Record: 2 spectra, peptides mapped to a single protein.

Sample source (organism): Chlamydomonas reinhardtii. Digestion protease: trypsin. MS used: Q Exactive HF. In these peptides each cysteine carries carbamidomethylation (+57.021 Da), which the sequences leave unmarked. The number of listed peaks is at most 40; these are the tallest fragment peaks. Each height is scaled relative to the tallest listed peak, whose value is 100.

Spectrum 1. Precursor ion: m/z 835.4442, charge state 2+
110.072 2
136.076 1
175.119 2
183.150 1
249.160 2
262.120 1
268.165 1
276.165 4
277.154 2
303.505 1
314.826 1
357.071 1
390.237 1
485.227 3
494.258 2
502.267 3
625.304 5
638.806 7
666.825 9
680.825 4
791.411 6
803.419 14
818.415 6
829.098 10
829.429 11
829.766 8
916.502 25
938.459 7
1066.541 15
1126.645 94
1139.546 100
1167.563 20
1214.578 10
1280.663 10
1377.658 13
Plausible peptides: {"IYILTQFNSTSLNR": "fairly high, 90%"}
What each peak is: 136.076 Y immonium | 175.119 y1+ | 249.160 a2+ | 277.154 b2+ | 390.237 b3+ | 791.411 y7+ | 938.459 y8+ | 1066.541 y9+ | 1167.563 y10+ | 1280.663 y11+

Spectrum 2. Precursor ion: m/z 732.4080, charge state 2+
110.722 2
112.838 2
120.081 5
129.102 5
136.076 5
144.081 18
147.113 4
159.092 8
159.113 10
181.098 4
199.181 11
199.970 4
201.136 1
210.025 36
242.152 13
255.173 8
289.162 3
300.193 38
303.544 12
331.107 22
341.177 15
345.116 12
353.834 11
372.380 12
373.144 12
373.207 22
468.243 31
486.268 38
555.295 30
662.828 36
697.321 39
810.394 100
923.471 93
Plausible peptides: {"SVLLQLLNDSYAK": "high, 99%"}
What each peak is: 129.102 y1-H2O+ | 136.076 Y immonium | 147.113 y1+ | 159.113 a2+ | 242.152 int LQ | 300.193 b3+ | 468.243 y4+ | 697.321 y6+ | 810.394 y7+ | 923.471 y8+

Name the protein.
Glucose-1-phosphate adenylyltransferase (CHLRE_13g567950v5, A0A2K3CZF3).

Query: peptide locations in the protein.
IYILTQFNSTSLNR (128-141), SVLLQLLNDSYAK (301-313).

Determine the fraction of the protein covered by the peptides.
They cover 27 of 512 residues (5%).